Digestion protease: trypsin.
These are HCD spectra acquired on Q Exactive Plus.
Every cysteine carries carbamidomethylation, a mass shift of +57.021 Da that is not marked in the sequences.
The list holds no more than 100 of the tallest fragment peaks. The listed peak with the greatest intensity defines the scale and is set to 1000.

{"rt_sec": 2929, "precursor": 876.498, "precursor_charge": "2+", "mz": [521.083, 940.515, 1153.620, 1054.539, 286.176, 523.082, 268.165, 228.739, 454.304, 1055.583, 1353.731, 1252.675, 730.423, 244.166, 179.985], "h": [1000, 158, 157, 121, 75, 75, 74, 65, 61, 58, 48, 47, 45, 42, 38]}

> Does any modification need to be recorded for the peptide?
None to report.

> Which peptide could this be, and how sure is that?
1. ALTLTVVNPSQSSPLPK (confident, 99%)

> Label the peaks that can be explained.
244.166: y2; 268.165: b3-H2O; 286.176: b3; 454.304: y4; 940.515: y9; 1054.539: y10; 1153.620: y11; 1252.675: y12; 1353.731: y13

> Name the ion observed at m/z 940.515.
The peak at m/z 940.515 is the ion y9, which here means the last 9 residues (PSQSSPLPK), charge 1+.